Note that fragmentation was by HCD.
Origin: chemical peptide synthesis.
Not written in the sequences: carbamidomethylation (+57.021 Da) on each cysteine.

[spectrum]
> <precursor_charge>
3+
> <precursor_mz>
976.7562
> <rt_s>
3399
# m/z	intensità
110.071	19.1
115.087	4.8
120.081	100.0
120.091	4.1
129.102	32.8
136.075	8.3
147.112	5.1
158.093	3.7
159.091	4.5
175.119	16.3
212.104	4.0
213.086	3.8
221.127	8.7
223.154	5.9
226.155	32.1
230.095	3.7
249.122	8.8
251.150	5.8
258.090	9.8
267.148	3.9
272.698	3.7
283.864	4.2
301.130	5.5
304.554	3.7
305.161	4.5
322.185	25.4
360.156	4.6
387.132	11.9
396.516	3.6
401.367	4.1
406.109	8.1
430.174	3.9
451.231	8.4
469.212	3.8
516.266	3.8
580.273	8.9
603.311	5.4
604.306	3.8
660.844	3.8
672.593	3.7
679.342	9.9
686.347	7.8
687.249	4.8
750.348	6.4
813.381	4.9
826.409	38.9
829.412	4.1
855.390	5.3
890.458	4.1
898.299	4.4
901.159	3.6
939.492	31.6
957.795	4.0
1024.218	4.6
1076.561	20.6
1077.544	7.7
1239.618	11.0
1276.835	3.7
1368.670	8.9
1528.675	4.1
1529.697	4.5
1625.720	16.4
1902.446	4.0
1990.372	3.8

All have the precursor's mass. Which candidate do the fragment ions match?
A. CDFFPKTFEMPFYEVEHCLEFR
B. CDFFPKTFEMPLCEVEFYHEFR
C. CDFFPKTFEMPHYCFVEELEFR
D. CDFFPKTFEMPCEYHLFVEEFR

It is D, CDFFPKTFEMPCEYHLFVEEFR. b and y ions with a match: 6 for A, 6 for B, 6 for C and 13 for D.

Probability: 0.90
Fragment annotation:
- 120.081: Imm-F
- 826.409: y6
- 226.155: int(PK)
- 939.492: y7
- 322.185: y2
- 1076.561: y8
- 110.071: Imm-H
- 1625.720: y12
- 175.119: y1
- 387.132: int(PCE)
- 1239.618: y9
- 679.342: y5
- 258.090: int(PC)
- 580.273: y4
- 1368.670: y10
- 249.122: int(TF)
- 221.127: int(TF-28)
- 451.231: y3
- 136.075: Imm-Y
- 223.154: int(HL-28)
- 251.150: int(HL)
- 301.130: int(YH)
- 603.311: int(PKTFE)
- 813.381: y12^2
- 305.161: y2-17
- 1528.675: y11
- 430.174: int(EYH)
- 158.093: y1-17
- 230.095: int(PC-28)